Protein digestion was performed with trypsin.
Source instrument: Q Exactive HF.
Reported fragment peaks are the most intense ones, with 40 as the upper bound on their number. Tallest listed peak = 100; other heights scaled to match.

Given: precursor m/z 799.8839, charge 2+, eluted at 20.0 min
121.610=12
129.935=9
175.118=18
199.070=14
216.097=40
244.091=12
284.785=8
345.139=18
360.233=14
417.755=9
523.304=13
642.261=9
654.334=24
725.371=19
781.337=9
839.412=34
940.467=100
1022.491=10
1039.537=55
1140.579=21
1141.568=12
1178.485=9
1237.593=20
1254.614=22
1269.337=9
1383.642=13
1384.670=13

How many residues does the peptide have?
14 residues long.

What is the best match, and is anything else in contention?
TNENTVTNAMYGKR (prob. 99%)

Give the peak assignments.
m/z 940.467: y8
m/z 1039.537: y9
m/z 216.097: b2
m/z 839.412: y7
m/z 654.334: y5
m/z 1254.614: y11
m/z 1140.579: y10
m/z 1237.593: y11-NH3
m/z 725.371: y6
m/z 175.118: y1
m/z 345.139: b3
m/z 199.070: b2-NH3
m/z 360.233: y3
m/z 523.304: y4
m/z 1383.642: y12
m/z 244.091: int. NE
m/z 1022.491: y9-NH3
m/z 642.261: b6-NH3

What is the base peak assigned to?
mz=940.467; ion=y8; description=the last 8 residues (TNAMYGKR), charge 1+

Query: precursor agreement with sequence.
The calculated m/z comes out at 799.8832, for an error of +0.9 ppm.